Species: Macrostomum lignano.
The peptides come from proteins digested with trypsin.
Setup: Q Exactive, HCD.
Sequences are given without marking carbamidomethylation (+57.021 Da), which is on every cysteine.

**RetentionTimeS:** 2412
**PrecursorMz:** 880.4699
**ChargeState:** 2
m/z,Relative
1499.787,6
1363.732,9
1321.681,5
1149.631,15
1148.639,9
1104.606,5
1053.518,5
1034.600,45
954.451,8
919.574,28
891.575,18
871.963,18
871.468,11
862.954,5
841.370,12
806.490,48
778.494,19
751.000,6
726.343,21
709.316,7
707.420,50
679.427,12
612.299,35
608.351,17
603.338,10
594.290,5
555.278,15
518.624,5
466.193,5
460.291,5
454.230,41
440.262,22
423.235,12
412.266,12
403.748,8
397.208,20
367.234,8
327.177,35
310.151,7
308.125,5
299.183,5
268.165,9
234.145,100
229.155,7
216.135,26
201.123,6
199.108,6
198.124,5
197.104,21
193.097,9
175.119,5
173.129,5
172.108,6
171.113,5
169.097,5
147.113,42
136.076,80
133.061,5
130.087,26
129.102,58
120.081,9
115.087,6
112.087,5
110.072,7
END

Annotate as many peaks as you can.
y1 +K (147.113); y2 +S (234.145); y3 +Y (397.208); y4 +G (454.230); y5 +T (555.278); y6 +G (612.299); y7 +N (726.343); y8 +D (841.370); y9 +I (954.451); y10 +V (1053.518); b3 +(ac)-AGR (327.177); b4 +L (440.262); b6 +PA (608.351); b7 +V (707.420); b8 +V (806.490); b8(2+) (403.748); b9 +I (919.574); b9(2+) (460.291); b10 +D (1034.600); b11 +N (1148.639); b12(2+) +G (603.338); b14 +TG (1363.732); y1-H2O (129.102); y1-NH3 (130.087); y2-H2O (216.135); y6-H2O (594.290); y7-NH3 (709.316); b3-NH3 (310.151); b4-NH3 (423.235); a3 (299.183); a4 (412.266); a7 (679.427); a8 (778.494); a9 (891.575); precursor-H2O(2+) (871.468); precursor-NH3(2+) (871.963); internal PA (169.097); internal AV (171.113); internal PAV (268.165); internal GYS (308.125); internal PAVV (367.234); imm R-NH3 (112.087); imm Y (136.076)

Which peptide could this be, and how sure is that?
(ac)-AGRLPAVVIDNGTGYSK [99%]

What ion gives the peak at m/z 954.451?
The peak at m/z 954.451 belongs to y9, i.e. the last 9 residues (IDNGTGYSK), charge 1+.

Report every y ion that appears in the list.
y1, y2, y3, y4, y5, y6, y7, y8, y9 and y10.